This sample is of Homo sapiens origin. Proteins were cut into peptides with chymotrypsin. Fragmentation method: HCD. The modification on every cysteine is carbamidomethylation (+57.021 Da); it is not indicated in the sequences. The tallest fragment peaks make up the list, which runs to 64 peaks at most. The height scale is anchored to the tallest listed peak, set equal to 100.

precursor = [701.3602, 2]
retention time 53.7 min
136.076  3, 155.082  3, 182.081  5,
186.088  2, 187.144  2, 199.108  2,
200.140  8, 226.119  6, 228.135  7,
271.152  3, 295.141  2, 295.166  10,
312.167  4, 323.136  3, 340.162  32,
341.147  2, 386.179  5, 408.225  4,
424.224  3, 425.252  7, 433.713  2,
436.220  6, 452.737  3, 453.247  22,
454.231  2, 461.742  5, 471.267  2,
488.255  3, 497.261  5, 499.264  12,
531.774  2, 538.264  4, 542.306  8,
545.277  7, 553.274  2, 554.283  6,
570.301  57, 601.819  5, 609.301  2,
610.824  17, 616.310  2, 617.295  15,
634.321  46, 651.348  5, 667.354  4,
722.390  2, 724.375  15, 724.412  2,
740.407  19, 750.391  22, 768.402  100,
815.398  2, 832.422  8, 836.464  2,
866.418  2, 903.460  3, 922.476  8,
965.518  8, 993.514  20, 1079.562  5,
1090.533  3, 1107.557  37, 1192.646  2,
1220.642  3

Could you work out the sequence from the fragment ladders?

With m/z 701.3602 and charge 2+, the precursor has a neutral mass of 1400.706 Da.

y-ion series, C-terminus onward, starting at 19.018 (water plus a proton):
y1 182.081: +163.063 = Y
y2 295.166: +113.085 = L/I
y 634.321: +339.155 = a stretch of undetermined residues
y 832.422: +198.101 = tentatively P + T, order unknown
y 903.460: +71.038 = A
Taking the last y ion from MH+ leaves 498.25 = a stretch of undetermined residues

b series | from N-terminus | start H+ (1.007):
b2 271.152: +270.145 = tentatively N + R, order unknown
b3 386.179: +115.027 = D
b4 499.264: +113.085 = L/I
b5 570.301: +71.037 = A
b6 667.354: +97.053 = P
b7 768.402: +101.048 = T
b9 922.476: +154.074 = tentatively G + P, order unknown
b10 993.514: +71.038 = A
b11 1107.557: +114.043 = N
b12 1220.642: +113.085 = L/I
(MH+ - H2O) less the final b ion: 163.06 = Y

These singly charged ions give only part of the sequence: <gap 270.145>DLAPT<gap 154.074>ANLY. Mass does not tell L from I, so L stands for either.

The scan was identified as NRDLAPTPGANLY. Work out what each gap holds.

- NR: calculated 270.144, observed 270.145
- PG: calculated 154.074, observed 154.074
Whole peptide: calculated 1400.705 Da, measured 1400.706.

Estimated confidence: 0.99
Explained peaks: 136.076 imm(Y), 155.082 int PG, 182.081 y1, 186.088 int AN, 199.108 int PT, 200.140 int NL-CO, 226.119 int PGA, 228.135 int NL, 271.152 b2, 295.166 y2, 340.162 int PGAN, 386.179 b3, 424.224 b8-H2O(2+), 452.737 b9-H2O(2+), 453.247 int PGANL, 461.742 b9(2+), 471.267 a4, 488.255 b10-H2O(2+), 497.261 b10(2+), 499.264 b4, 538.264 int PTPGAN, 542.306 a5, 545.277 b11-H2O(2+), 553.274 b5-NH3, 554.283 b11(2+), 570.301 b5, 601.819 b12-H2O(2+), 610.824 b12(2+), 617.295 y6-NH3, 634.321 y6, 667.354 b6, 740.407 a7, 750.391 b7-H2O, 768.402 b7, 815.398 y8-NH3, 832.422 y8, 903.460 y9, 922.476 b9, 965.518 a10, 993.514 b10, 1079.562 a11, 1090.533 b11-NH3, 1107.557 b11, 1192.646 a12, 1220.642 b12